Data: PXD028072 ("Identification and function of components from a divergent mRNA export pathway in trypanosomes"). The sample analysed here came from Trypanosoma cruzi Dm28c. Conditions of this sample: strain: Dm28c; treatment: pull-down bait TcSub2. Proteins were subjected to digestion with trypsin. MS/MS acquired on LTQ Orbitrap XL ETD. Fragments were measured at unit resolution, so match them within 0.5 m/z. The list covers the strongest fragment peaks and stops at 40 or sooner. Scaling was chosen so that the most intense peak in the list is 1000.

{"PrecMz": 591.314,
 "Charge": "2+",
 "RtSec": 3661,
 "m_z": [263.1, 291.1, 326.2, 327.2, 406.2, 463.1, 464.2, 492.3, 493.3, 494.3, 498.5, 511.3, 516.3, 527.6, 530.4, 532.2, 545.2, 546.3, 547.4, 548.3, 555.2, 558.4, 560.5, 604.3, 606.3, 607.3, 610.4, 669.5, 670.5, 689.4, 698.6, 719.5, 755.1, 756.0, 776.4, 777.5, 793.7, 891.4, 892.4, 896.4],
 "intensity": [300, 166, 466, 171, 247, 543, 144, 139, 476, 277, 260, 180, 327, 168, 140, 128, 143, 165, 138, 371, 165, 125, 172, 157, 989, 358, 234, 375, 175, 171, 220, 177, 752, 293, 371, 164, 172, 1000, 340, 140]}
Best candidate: [Delta:H(2)C(2)]-TYDGIIFQAK
P(correct): 0.80
Peak annotations: 263.1: a2, 291.1: b2, 406.2: b3, 463.1: b4, 464.2: b4 13C, 493.3: y4, 606.3: y5, 607.3: y5 13C, 689.4: b6, 719.5: y6, 776.4: y7, 777.5: y7 13C, 891.4: y8, 892.4: y8 13C